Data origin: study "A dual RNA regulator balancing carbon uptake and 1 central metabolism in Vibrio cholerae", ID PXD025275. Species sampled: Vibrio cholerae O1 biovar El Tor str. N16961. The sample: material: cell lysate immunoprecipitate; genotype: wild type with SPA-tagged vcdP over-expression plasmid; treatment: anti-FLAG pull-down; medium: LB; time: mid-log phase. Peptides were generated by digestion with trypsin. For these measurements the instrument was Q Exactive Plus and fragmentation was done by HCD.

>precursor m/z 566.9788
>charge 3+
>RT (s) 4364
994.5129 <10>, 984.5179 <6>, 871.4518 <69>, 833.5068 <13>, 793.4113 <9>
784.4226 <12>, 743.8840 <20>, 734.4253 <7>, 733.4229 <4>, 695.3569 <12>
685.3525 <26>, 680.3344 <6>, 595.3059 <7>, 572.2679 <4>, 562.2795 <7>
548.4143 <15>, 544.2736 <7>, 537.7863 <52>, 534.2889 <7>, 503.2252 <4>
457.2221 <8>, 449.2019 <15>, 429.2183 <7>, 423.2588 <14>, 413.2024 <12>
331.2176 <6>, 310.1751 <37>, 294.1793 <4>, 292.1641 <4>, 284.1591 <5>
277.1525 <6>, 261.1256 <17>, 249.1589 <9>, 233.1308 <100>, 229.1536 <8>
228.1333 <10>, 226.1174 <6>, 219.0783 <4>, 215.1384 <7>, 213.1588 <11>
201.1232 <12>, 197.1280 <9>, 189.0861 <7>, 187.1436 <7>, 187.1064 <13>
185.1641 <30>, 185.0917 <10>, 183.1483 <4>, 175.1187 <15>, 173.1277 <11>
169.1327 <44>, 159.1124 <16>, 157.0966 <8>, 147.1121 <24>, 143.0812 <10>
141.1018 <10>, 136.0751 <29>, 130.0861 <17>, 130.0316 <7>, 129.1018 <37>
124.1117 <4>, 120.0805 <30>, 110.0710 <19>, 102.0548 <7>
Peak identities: 175.1187 [y1 +R], 331.2176 [y2 +R], 537.7863 [y8++], 695.3569 [y11++ +SID], 743.8840 [y12++ +P], 213.1588 [b2 +VL], 185.1641 [a2], 413.2024 [internal PSID], 102.0548 [imm. E], 120.0805 [imm. F]
Call: VLPSIDPQFEIERR
Certainty: high
Chemical formula: C76H123N21O23
Calculated mass: 1697.9101 Da
Precursor mass error: +2.6 ppm
Backbone bonds with an ion: 5 of 13
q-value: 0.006
From protein: NH(3)-dependent NAD(+) synthetase (nadE, Q9KMW1)
Organism: Vibrio cholerae
Observed mass: 1697.915 Da